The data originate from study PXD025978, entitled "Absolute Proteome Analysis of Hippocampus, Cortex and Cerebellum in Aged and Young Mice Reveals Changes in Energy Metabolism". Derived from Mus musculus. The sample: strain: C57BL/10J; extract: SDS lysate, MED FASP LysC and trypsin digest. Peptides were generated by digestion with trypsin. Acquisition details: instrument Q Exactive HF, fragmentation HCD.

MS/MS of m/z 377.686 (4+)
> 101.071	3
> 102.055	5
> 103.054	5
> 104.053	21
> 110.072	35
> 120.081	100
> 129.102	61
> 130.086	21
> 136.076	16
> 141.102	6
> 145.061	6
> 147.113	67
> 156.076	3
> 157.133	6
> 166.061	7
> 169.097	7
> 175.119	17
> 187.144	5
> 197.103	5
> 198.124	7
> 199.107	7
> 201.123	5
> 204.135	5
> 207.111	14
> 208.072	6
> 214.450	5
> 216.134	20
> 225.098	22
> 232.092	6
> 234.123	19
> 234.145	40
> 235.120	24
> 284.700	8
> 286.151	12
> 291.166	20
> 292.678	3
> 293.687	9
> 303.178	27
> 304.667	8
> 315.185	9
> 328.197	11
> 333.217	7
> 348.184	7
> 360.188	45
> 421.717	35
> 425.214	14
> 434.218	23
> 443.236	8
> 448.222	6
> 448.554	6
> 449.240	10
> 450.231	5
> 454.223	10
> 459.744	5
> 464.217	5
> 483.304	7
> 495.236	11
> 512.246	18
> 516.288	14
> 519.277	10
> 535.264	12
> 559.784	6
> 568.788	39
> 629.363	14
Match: FSHLSRNMTMQR
Conf.: probable, 90%
Close rivals: none found
Modifications: none
Calculated monoisotopic mass: 1506.7184 Da
Source protein: Glycylpeptide N-tetradecanoyltransferase 1 (Nmt1, O70310)
Position in protein: 311-322
Precursor neutral mass: 1506.715 Da
Fragment matches: 175.119 -> y1, 303.178 -> y2, 434.218 -> y3, 535.264 -> y4, 512.246 -> y8²⁺, 568.788 -> y9²⁺, 425.214 -> y10³⁺, 454.223 -> y11³⁺, 421.717 -> b7²⁺, 286.151 -> y2-NH3, 559.784 -> y9-H2O²⁺, 234.123 -> b4-H2O²⁺, 207.111 -> a2, 197.103 -> internal SH-CO, 201.123 -> internal LS, 225.098 -> internal SH, 101.071 -> immonium Q, 104.053 -> immonium M, 110.072 -> immonium H, 120.081 -> immonium F